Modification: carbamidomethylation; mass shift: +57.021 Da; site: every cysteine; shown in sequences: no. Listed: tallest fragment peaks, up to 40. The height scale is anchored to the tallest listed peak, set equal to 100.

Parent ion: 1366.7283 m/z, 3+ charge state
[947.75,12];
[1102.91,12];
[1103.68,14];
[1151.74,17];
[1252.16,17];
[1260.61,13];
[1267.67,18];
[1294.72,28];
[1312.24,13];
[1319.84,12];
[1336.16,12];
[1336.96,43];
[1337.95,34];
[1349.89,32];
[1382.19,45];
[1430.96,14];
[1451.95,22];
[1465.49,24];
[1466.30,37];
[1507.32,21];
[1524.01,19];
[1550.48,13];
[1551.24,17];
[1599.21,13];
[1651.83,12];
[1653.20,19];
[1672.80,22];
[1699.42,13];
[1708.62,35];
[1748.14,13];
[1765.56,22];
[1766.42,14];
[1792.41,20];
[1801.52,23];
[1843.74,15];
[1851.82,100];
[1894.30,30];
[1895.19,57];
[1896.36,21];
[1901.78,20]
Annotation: 1336.96 y12 | 1451.95 y13 +N(deam) | 1651.83 y15 +EA | 1102.91 y21 2+ | 1465.49 y28 2+ | 1550.48 y30 2+ +AV | 1672.80 y32 2+ +N(deam)E | 1765.56 y34 2+ +DA | 1851.82 y36 2+ +TA | 1895.19 b19 | 1382.19 b28 2+ | 1524.01 b31 2+ +GIN | 1843.74 b37 2+ | 1319.84 y12-NH3 | 1151.74 b12-H2O | 1337.95 y12 iso1 | 1896.36 b19 iso1
Candidate: ALIVTADAN(deam)EAVALSARNIPGVTVVEAN(deam)GINVLDVVNHEK, 0.30; else ALIVTADANEAVALSARN(deam)IPGVTVVEAN(deam)GINVLDVVNHEK, 0.15; else ALIVTADANEAVALSARNIPGVTVVEAN(deam)GINVLDVVN(deam)HEK, 0.10; else ALIVTADANEAVALSARNIPGVTVVEAN(deam)GIN(deam)VLDVVNHEK, 0.05; else other, 0.40
Neutral mass: 4097.163 Da

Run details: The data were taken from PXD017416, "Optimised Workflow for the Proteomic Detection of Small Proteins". Sample origin: Bacillus subtilis subsp. subtilis str. 168. The sample: strain: 168 trp+; material: cells (intracellular proteins); extract: Lys-C digest; method: LTQ Orbitrap Elite, CID. Frag. method: CID. Fragments were measured at unit resolution, so match them within 0.5 m/z.